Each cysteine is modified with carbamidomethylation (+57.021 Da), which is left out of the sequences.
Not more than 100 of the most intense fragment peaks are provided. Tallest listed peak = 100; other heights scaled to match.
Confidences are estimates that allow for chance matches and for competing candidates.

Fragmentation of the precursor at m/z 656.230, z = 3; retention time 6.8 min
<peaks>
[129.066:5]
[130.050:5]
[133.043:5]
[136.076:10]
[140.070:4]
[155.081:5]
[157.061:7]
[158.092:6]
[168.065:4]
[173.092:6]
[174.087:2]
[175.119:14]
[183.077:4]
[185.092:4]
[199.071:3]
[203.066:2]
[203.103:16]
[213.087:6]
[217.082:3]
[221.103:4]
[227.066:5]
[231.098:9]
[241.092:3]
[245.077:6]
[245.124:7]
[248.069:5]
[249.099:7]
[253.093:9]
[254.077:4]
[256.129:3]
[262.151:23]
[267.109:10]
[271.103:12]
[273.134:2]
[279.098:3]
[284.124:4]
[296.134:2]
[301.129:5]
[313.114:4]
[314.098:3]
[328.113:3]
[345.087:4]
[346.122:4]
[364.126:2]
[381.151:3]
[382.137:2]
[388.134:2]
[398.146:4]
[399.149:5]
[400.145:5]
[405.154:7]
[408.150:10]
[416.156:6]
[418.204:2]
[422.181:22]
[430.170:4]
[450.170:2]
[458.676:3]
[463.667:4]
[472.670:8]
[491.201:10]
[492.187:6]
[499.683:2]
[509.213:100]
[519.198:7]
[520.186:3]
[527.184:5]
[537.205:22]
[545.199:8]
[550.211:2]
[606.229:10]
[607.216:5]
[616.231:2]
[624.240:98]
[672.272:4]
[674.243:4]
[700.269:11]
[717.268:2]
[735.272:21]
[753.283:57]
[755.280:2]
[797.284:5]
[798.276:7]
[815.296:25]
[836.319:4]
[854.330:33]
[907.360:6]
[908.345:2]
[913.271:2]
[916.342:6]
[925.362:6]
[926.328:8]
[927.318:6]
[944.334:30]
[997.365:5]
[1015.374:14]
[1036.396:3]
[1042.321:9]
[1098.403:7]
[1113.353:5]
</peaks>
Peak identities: y1 +R 175.119 | y2 +S 262.151 | y3 +C 422.181 | y4 +S 509.213 | y5 +D 624.240 | y6 +E 753.283 | y7 +T 854.330 | y8 +A 925.362 | b7 913.271 | b8 +E 1042.321 | b9 +A 1113.353 | y1-NH3 158.092 | y2-NH3 245.124 | y3-NH3 405.154 | y4-H2O 491.201 | y4-NH3 492.187 | y5-H2O 606.229 | y5-NH3 607.216 | y7-H2O 836.319 | y8-H2O 907.360 | y8-NH3 908.345 | y9-H2O 1036.396 | y9-NH3^2 519.198 | b2-H3PO4 157.061 | b3-H3PO4 271.103 | b4-H3PO4 400.145 | b5-H3PO4 537.205 | b6-H3PO4 700.269 | b7-H3PO4 815.296 | b7-H3PO4^2 408.150 | b8-H3PO4 944.334 | b8-H3PO4^2 472.670 | b9-H3PO4 1015.374 | int AT-H2O 155.081 | int AT 173.092 | int DS 203.066 | int TE-CO 203.103 | int TE-H2O 213.087 | int DE-CO 217.082 | int DE-H2O 227.066 | int TE 231.098 | int DE 245.077 | int SC 248.069 | int EH-H2O 249.099 | int EH 267.109 | int HY-CO 273.134 | int YD 279.098 | int HY 301.129 | int TED-H2O 328.113 | int TED 346.122 | int NEH 381.151 | int HYD 416.156 | int EHY 430.170 | int EHYD 545.199 | imm(C(cam)) 133.043 | imm(Y) 136.076
Candidate sequences:
#1 S[Phospho]SNEHYDEATEDSCSR | 50%
#2 SS[Phospho]NEHYDEATEDSCSR | 50%

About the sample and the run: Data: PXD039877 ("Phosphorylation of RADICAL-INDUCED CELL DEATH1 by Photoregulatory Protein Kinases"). organism=Arabidopsis thaliana. Digestion protease: trypsin. Instrument: Q Exactive HF (fragmentation by HCD).